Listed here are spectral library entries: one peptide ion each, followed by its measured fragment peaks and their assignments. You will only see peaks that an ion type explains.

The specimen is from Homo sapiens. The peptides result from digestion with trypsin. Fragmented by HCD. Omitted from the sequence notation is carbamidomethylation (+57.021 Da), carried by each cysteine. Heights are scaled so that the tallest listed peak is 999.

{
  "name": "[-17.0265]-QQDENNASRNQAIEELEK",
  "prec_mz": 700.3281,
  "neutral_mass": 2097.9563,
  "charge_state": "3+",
  "peaks": {"102.055": [373, "imm(E)"], "129.102": [777, "y1-H2O"], "130.086": [516, "y1-NH3"], "147.113": [903, "y1"], "212.103": [326, "a2"], "240.098": [999, "b2"], "244.093": [130, "QD internal"], "245.077": [688, "DE internal"], "258.145": [306, "y2-H2O"], "276.155": [313, "y2"], "338.097": [262, "b3-NH3"], "355.125": [833, "b3"], "389.237": [260, "y3"], "518.280": [145, "y4"], "626.250": [128, "b11-NH3++"], "634.766": [286, "b11++"], "647.327": [463, "y5"], "658.843": [813, "y11++"], "694.363": [844, "y12++"], "743.370": [128, "y6-NH3"], "751.391": [471, "y13++"], "751.886": [561, "y13++ isotope"], "760.407": [938, "y6"], "783.279": [135, "b7"], "799.882": [299, "y14-NH3++"], "800.381": [401, "y14-NH3++ isotope"], "808.412": [842, "y14++"], "831.442": [636, "y7"], "864.413": [425, "y15-NH3++"], "930.429": [363, "y16++"]}
}
Conf.: 99%

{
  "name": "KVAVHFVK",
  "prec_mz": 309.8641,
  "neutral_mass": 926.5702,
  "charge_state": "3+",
  "peaks": {"110.072": [900, "imm(H)"], "120.081": [621, "imm(F)"], "129.103": [999, "y1-H2O"], "130.087": [480, "y1-NH3"], "143.118": [532, "VA-CO internal"], "147.113": [590, "y1"], "171.113": [378, "VA internal"], "211.145": [138, "b2-NH3"], "228.171": [63, "b2"], "237.135": [92, "VH internal"], "246.182": [164, "y2"], "259.658": [146, "b5-NH3++"], "265.658": [125, "y4++"], "282.181": [265, "b3-NH3"], "285.135": [273, "HF internal"], "304.189": [413, "prec-NH3+++"], "308.173": [163, "AVH internal"], "315.192": [94, "y5++"], "333.193": [95, "b6-NH3++"], "350.711": [198, "y6++"], "381.251": [282, "b4-NH3"], "384.204": [308, "VHF internal"], "393.250": [679, "y3"], "398.277": [139, "b4"], "400.245": [222, "y7++"], "407.240": [75, "VAVH internal"], "455.239": [153, "AVHF internal"], "483.274": [81, "VHFV internal"], "518.309": [316, "b5-NH3"], "530.309": [537, "y4"], "535.337": [162, "b5"], "629.378": [431, "y5"], "700.415": [373, "y6"]}
}
Conf.: 99%

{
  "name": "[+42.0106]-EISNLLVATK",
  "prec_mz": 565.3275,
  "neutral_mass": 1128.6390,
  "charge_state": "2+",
  "peaks": {"84.045": [166, "imm(E-H2O)"], "84.081": [77, "imm(K-NH3)"], "86.097": [983, "imm(L/I)"], "87.056": [81, "imm(N)"], "102.055": [277, "imm(E)"], "129.102": [203, "y1-H2O"], "130.086": [82, "y1-NH3"], "144.066": [304, "a1"], "147.113": [204, "y1"], "171.113": [53, "VA internal"], "173.128": [193, "IS-CO internal"], "185.165": [83, "LV-CO internal"], "201.123": [113, "IS internal"], "202.082": [126, "SN internal"], "213.160": [59, "LV internal"], "228.134": [51, "NL internal"], "248.160": [202, "y2"], "257.149": [980, "a2"], "267.134": [203, "b2-H2O"], "285.144": [183, "b2"], "315.166": [154, "ISN internal"], "319.197": [450, "y3"], "354.167": [53, "b3-H2O"], "418.266": [373, "y4"], "428.250": [108, "ISNL internal"], "531.350": [290, "y5"], "581.292": [127, "b5-H2O"], "599.302": [87, "b5"], "644.434": [169, "y6"], "758.476": [184, "y7"], "828.486": [107, "y8-NH3"], "845.509": [999, "y8"]}
}
Conf.: 99%

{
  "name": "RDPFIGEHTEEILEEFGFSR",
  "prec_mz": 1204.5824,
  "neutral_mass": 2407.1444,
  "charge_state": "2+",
  "peaks": {"112.087": [25, "imm(R-NH3)"], "120.081": [53, "imm(F)"], "175.119": [150, "y1"], "213.088": [20, "DP internal"], "227.176": [24, "IL internal"], "255.109": [102, "b2-NH3"], "272.136": [999, "b2"], "292.130": [21, "GFS internal"], "466.241": [29, "y4"], "613.310": [172, "y5"], "629.341": [54, "b5"], "742.352": [121, "y6"], "815.406": [123, "b7"], "833.904": [19, "b14++"], "834.408": [25, "b14++ isotope"], "984.481": [20, "y8"], "1069.019": [27, "y18++"], "1097.561": [99, "y9"], "1182.558": [79, "b10"], "1183.567": [87, "b10 isotope"], "1195.581": [205, "prec-H2O++"], "1196.071": [505, "prec-NH3++"], "1226.604": [57, "y10"], "1311.594": [69, "b11"], "1424.675": [25, "b12"], "1456.691": [25, "y12"], "1593.756": [78, "y13"], "1666.804": [58, "b14"], "1779.825": [50, "y15"], "1795.846": [55, "b15"], "2137.040": [154, "y18"]}
}
Conf.: 99%